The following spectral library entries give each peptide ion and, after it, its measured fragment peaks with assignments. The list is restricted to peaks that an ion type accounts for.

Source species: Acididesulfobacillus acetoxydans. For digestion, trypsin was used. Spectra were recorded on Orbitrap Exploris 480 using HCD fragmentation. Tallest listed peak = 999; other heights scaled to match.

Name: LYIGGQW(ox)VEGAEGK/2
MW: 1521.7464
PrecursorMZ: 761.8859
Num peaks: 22
101.072 118 Imm-Q
129.103 277 y1-H2O+
136.076 276 Imm-Y
147.114 88 y1+
186.125 100 y2-H2O+
204.136 225 y2+
243.110 74 internal-GGQ
249.161 501 a2+
277.156 519 b2+
461.238 178 y5+
501.239 66 y9-H2O++
590.283 203 y6+
615.316 69 b6-NH3+
623.812 58 y12++
632.344 77 b6+
689.355 113 y7+
873.415 999 y8-H2O+
891.431 94 y8+
1001.467 58 y9-H2O+
1076.509 119 y10+
1133.526 416 y11+
1246.619 240 y12+
Certainty: 90%

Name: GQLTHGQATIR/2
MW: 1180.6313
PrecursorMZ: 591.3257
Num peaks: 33
110.072 210 Imm-H
112.087 40 Imm-R-NH3
158.093 65 a2+
169.061 200 b2-NH3+
175.120 269 y1+
186.088 912 b2+
215.140 61 internal-LT
239.116 62 internal-TH
299.171 186 b3+
383.206 36 y7-NH3++
389.253 45 y3+
391.719 558 y7++
400.220 117 b4+
433.734 34 y8-NH3++
442.242 398 y8++
460.289 99 y4+
489.784 62 y9-H2O++
498.786 263 y9++
509.283 97 a5+
519.271 120 b5-H2O+
537.277 115 b5+
553.812 52 y10-H2O++
554.302 126 y10-NH3++
582.321 277 p-H2O++
582.817 306 p-NH3++
588.343 120 y5+
645.371 999 y6+
722.359 54 b7+
765.401 72 y7-NH3+
782.430 867 y7+
793.392 40 b8+
883.477 731 y8+
996.561 331 y9+
Certainty: 99%

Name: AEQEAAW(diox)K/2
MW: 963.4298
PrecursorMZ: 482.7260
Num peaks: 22
101.071 392 Imm-Q
102.056 340 Imm-E
129.103 425 y1-H2O+
130.087 87 y1-NH3+
147.114 228 y1+
173.093 999 a2+
201.088 675 b2+
240.100 150 internal-EQ-H2O
258.112 166 internal-EQ
312.123 159 b3-NH3+
329.148 179 b3+
348.157 213 y2-NH3+
365.184 327 y2+
373.679 712 y6-H2O++
436.221 491 y3+
507.259 768 y4+
636.304 672 y5+
746.349 155 y6-H2O+
747.336 678 y6-NH3+
764.362 639 y6+
875.393 66 y7-H2O+
893.406 70 y7+
Certainty: 90%